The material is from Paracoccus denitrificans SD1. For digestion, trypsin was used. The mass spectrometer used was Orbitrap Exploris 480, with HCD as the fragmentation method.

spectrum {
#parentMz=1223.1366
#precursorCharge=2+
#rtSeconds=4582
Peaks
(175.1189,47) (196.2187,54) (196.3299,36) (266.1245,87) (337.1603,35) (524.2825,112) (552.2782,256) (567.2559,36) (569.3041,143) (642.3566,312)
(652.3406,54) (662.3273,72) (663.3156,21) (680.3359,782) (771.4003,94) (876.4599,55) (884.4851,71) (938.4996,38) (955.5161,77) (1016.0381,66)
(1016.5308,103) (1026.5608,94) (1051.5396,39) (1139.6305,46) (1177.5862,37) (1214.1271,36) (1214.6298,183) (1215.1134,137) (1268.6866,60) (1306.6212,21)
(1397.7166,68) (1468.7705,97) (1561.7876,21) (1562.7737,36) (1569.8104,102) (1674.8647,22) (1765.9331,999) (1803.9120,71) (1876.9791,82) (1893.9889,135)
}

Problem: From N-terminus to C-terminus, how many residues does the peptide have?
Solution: 23 residues in total.

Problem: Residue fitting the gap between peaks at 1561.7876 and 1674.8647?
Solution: The separation is 113.0771, consistent with leucine or isoleucine (L/I) at residue mass 113.0841.

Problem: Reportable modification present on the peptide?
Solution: No modification to report.

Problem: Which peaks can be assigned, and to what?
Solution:
* 175.12 = y1
* 642.36 = y6
* 771.40 = y7
* 884.49 = y8
* 955.52 = y9
* 1026.56 = y10
* 1139.63 = y11
* 1268.69 = y12
* 1397.72 = y13
* 1468.77 = y14
* 1569.81 = y15
* 1765.93 = y17
* 1893.99 = y18
* 1016.04 = y19^2
* 1051.54 = y20^2
* 552.28 = b5
* 680.34 = b6
* 876.46 = b8
* 1177.59 = b11
* 1306.62 = b12
* 1561.79 = b15
* 1674.86 = b16
* 1803.91 = b17
* 938.50 = y9-17
* 1876.98 = y18-17
* 662.33 = b6-18
* 663.32 = b6-17
* 524.28 = a5
* 652.34 = a6
* 1214.13 = prec-18^2
* 1214.63 = prec-17^2
* 266.12 = int(HQ)
* 337.16 = int(AHQ)
* 1016.53 = y19^2 isotope

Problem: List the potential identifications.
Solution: LTEAHQPVTAEEIAALEPELAGR
Match probability: 0.99

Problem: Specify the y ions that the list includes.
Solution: y1, y6, y7, y8, y9, y10, y11, y12, y13, y14, y15, y17, y18, y19 and y20.

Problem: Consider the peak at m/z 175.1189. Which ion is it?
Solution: Peak m/z 175.1189 -> y1: the last residue (R), charge 1+.

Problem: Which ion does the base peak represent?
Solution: The ion y17 accounts for m/z 1765.9331: the last 17 residues (PVTAEEIAALEPELAGR), charge 1+.